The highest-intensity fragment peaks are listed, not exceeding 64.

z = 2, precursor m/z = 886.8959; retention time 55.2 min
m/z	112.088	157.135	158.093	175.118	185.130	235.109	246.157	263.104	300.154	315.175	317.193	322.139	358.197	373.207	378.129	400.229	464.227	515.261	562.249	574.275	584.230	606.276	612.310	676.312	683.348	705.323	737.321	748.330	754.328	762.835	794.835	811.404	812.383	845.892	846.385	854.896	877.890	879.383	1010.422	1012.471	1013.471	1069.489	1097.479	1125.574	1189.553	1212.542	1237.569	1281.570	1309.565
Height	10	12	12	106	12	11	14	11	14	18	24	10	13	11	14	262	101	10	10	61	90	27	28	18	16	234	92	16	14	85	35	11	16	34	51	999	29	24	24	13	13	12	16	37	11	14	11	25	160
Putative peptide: IADFDLSNQAPDM[+15.9949]AAR and a sodium ion in place of a proton (+21.982 Da), position not fixed by the fragments
Probability: 90%
Runners-up: none
Ion assignments: 112.09: immonium R-NH3, 157.14: a2, 158.09: y1-NH3, 175.12: y1, 185.13: b2, 246.16: y2, 300.15: b3, 317.19: y3, 400.23: y4-CH4SO, 464.23: y4, 584.23: b5, 612.31: y6-CH4SO, 676.31: y6, 683.35: y7-CH4SO, 705.32: y13-CH4SO 2+, 737.32: y13 2+, 762.84: y14-CH4SO 2+, 794.84: y14 2+, 811.40: y8-CH4SO, 854.90: prec-CH4SO 2+, 877.89: prec-H2O 2+, 1012.47: y10-CH4SO, 1013.47: y10-CH4SO 13C, 1069.49: a10, 1097.48: b10, 1189.55: y11, 1281.57: a12, 1309.57: b12

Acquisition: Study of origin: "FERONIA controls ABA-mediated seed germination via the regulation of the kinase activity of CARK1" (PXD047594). The specimen is from Arabidopsis thaliana. Conditions of this sample: material: immunoprecipitated protein; extract: immunoprecipitation, tryptic digest. Cleavage enzyme: trypsin. The measurements used Q Exactive HF as the mass spectrometer and HCD for fragmentation.